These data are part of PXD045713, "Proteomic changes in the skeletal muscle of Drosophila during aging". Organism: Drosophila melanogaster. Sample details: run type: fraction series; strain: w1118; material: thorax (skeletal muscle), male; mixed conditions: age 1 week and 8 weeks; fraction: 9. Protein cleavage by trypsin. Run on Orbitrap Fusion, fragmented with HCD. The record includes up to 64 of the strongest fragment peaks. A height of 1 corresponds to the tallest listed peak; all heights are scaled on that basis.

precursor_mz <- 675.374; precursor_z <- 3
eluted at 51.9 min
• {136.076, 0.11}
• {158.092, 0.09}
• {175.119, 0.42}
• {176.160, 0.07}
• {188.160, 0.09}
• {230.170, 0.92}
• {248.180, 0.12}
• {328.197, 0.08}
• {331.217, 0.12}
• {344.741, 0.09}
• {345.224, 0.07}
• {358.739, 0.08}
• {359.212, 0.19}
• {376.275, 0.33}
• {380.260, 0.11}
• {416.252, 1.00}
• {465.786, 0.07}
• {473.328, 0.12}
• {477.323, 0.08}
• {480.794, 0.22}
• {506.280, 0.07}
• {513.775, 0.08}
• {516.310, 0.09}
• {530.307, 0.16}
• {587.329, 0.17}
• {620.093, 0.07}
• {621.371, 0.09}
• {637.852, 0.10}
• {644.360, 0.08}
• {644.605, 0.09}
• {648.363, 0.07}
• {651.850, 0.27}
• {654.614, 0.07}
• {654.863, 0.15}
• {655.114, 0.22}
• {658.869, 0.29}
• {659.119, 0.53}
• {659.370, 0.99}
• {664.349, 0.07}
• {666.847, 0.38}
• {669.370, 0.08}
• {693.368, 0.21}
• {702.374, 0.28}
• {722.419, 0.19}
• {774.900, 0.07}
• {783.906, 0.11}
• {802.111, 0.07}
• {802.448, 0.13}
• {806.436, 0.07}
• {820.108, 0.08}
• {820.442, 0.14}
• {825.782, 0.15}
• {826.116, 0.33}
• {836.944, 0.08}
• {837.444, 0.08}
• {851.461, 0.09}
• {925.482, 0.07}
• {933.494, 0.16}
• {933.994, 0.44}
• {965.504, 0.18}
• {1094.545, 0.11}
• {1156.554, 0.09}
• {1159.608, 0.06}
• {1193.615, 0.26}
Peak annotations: {"y1 +R": 175.119, "y3 +GI": 345.224, "y5 +YL": 621.371, "y6 +T": 722.419, "y7 +E": 851.461, "y8 +N": 965.504, "y9 +E": 1094.545, "y10 +V": 1193.615, "b2(2+) +[TMT6plex]-K[TMT6plex]E": 358.739, "b3(2+) +D": 416.252, "b4(2+) +V": 465.786, "b5(2+) +E": 530.307, "b6(2+) +N": 587.329, "b7(2+) +E": 651.850, "b8(2+) +T": 702.374, "b9(2+) +Y": 783.906, "y1-NH3": 158.092, "y3-NH3": 328.197, "b8-H2O(2+)": 693.368, "b9-H2O(2+)": 774.900, "parent-H2O(3+)": 669.370, "immonium Y": 136.076, "intact tag": 230.170}
Possible peptides:
#1 [TMT6plex]-K[TMT6plex]EDVENETYLGIR (very strong, 99%)
PTMs: a TMT 6/10/11-plex tag on the N-terminus and a TMT 6/10/11-plex tag on K1
Chemical formula: C83[13C]8H148N20[15N]2O29
Calculated mass: 2023.0992 Da
Explained intensity: 43%
Cleavages seen: 10 of 12
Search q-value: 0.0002
Neutral mass: 2023.100 Da
Stretches of unproven order: K1-E2, G11-I12